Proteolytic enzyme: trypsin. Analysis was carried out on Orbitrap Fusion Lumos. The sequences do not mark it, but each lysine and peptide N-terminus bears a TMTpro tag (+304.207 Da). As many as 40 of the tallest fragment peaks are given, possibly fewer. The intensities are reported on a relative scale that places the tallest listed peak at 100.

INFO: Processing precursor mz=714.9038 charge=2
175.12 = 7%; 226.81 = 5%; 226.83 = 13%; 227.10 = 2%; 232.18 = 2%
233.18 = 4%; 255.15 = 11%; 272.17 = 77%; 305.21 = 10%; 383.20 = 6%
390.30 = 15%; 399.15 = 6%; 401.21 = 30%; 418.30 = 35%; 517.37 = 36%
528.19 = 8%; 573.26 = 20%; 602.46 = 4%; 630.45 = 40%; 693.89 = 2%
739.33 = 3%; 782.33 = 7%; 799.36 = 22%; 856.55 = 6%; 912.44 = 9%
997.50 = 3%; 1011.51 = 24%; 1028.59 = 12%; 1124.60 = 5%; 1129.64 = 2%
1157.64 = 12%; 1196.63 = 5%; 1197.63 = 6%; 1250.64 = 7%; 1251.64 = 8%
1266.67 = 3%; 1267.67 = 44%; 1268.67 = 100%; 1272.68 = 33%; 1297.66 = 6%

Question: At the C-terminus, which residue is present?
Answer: Arginine (R)

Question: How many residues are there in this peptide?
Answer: The peptide has 10 residues.

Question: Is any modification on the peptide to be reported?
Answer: None.

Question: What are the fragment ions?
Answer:
- y1, 175.12
- y2, 272.17
- y3, 401.21
- y5, 573.26
- y7, 799.36
- y8, 912.44
- y9, 1011.51
- b1, 418.30
- b2, 517.37
- b3, 630.45
- b5, 856.55
- b7, 1028.59
- b8, 1157.64
- y2-NH3, 255.15
- y3-H2O, 383.20
- y7-NH3, 782.33
- a1, 390.30
- a3, 602.46
- a8, 1129.64
- internal PE, 227.10
- internal PEGD, 399.15
- internal PEGDE, 528.19
- intact tag, 305.21

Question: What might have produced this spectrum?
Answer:
* IVLPEGDEPR - almost certain

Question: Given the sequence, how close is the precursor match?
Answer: m/z (calc) = 714.9045; error = -1.0 ppm.

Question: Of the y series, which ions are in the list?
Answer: y1, y2, y3, y5, y7, y8 and y9.

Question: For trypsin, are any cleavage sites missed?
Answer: Missed sites: 0.

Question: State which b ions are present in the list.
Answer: b1, b2, b3, b5, b7 and b8.